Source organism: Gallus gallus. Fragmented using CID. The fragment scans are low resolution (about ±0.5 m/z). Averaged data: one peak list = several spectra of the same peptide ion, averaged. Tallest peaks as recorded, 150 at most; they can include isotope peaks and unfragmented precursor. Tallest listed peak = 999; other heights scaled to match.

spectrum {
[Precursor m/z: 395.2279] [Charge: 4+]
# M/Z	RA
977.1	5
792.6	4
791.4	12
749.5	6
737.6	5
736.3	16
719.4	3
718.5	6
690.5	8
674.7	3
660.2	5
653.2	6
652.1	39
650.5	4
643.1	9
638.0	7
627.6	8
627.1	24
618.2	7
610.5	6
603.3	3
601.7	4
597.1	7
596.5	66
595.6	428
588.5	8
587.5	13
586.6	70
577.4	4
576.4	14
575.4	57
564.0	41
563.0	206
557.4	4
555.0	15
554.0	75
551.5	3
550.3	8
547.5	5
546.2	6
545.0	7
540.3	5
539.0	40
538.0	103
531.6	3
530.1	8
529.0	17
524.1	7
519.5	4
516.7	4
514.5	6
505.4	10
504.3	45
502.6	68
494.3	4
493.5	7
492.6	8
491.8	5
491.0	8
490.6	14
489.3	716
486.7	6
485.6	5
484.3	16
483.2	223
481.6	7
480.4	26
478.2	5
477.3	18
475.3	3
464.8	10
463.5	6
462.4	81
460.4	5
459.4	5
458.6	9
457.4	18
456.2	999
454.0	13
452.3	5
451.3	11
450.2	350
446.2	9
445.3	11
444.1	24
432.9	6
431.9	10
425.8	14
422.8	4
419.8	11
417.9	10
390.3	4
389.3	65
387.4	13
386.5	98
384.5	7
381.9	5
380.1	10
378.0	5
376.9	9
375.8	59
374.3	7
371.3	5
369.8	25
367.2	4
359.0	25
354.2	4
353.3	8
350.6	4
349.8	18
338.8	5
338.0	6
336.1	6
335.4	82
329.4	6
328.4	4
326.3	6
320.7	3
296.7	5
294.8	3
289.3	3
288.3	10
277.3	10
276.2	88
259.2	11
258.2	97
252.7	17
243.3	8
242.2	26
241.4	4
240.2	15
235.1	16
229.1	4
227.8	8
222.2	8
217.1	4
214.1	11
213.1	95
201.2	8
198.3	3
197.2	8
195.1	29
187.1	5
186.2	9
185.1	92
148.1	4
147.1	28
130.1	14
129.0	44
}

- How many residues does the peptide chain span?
  Residues: 14.

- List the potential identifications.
  IVLKPVHTDADIEK [99%]

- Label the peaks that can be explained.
    147.1 y1+
  185.1 a2+
  213.1 b2+
  258.2 y2-H2O+
  276.2 y2+
  335.4 b9+++
  389.3 y3+
  390.3 y3+ isotope
  456.2 y12+++
  483.2 y13-H2O+++
  489.3 y13+++
  502.6 b9++
  504.3 y4+
  505.4 y4+ isotope
  538.0 b10++
  554.0 y10-H2O++
  563.0 y10++
  575.4 y5+
  576.4 y5+ isotope
  595.6 b11++
  627.1 y11++
  652.1 b12++

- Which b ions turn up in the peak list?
  b2, b9, b10, b11 and b12.

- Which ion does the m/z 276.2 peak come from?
  Ion: y2+. m/z: 276.2. Corresponds to the last 2 residues (EK), charge 1+.

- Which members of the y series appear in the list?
  y1, y2, y3, y4, y5, y10, y11, y12 and y13.

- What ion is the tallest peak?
  At m/z 456.2 the ion is y12+++, which denotes the last 12 residues (LKPVHTDADIEK), charge 3+.